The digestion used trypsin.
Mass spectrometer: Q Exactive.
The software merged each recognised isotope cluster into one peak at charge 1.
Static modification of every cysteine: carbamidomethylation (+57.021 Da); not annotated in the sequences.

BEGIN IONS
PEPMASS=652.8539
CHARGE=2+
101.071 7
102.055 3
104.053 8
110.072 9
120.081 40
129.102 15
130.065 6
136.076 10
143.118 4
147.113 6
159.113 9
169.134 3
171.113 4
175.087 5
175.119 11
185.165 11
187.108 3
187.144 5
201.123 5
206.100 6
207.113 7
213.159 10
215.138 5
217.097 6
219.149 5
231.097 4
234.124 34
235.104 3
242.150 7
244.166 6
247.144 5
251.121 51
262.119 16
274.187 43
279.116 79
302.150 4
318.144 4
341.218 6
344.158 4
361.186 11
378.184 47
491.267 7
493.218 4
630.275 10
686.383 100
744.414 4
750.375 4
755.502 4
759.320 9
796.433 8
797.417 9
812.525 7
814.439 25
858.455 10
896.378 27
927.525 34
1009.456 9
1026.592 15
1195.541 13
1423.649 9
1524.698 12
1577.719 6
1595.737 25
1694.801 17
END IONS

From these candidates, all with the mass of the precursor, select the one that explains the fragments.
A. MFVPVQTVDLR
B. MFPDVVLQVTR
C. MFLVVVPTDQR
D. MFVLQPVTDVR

Candidate D: MFVLQPVTDVR.

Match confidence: almost certain, 99%
Ion assignments: y6 (686.383), b2 (279.116), a2 (251.121), b3 (378.184), y2 (274.187), F immonium (120.081), y8 (927.525), y7 (814.439), y9 (1026.592), VL-CO internal (185.165), y1 (175.119), VL internal (213.159), y7-NH3 (797.417), y7-H2O (796.433), M immonium (104.053), b4 (491.267), Q immonium (101.071), LQ internal (242.150), VLQ internal (341.218), FV internal (247.144), FV-CO internal (219.149), VT internal (201.123)